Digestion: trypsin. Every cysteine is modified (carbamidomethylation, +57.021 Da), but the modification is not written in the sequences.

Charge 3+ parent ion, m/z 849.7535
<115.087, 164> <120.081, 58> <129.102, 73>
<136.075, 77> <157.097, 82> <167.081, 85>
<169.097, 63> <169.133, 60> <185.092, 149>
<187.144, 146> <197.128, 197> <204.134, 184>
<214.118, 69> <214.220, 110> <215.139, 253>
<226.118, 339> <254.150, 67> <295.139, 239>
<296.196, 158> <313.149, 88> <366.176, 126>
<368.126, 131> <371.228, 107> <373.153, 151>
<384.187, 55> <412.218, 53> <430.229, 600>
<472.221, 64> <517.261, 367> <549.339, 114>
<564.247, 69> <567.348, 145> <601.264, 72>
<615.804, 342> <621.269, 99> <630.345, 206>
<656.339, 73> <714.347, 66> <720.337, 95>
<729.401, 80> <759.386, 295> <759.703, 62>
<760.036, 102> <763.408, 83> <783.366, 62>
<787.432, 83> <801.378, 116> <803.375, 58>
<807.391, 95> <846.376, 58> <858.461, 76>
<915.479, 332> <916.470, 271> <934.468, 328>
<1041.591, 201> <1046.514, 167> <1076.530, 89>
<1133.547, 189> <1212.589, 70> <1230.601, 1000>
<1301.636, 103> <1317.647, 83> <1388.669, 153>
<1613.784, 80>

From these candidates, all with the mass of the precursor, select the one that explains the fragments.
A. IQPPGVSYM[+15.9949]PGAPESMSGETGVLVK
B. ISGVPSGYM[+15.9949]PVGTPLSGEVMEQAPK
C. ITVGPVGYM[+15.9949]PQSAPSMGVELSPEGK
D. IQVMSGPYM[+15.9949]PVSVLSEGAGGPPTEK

C
Series b and y, matched ions: 0 for A, 0 for B, 21 for C and 0 for D.

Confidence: 99%
Peaks accounted for: y2 = 204.134; y4 = 430.229; y5 = 517.261; y6 = 630.345; y7 = 759.386; y8 = 858.461; y9 = 915.479; y10 = 1046.514; y11 = 1133.547; y12 = 1230.601; y12++ = 615.804; y13 = 1301.636; y14 = 1388.669; y16 = 1613.784; y16++ = 807.391; b2 = 215.139; b4 = 371.228; b6 = 567.348; b8 = 787.432; b9 = 934.468; b13 = 1317.647; y1-H2O = 129.102; y4-H2O = 412.218; y12-H2O = 1212.589; b2-H2O = 197.128; b3-H2O = 296.196; b6-H2O = 549.339; a2 = 187.144; internal-VG = 157.097; internal-PS-H2O = 167.081; internal-AP = 169.097; internal-PS = 185.092; internal-PQ = 226.118; internal-VGP = 254.150; internal-PQS-H2O = 295.139; internal-PQS = 313.149; internal-GYM[+15.9949] = 368.126; internal-M[+15.9949]PQ = 373.153; internal-PQSA = 384.187; internal-PSMGV = 472.221; internal-PVGYM[+15.9949] = 564.247; internal-PSMGVE = 601.264; immonium Y = 136.075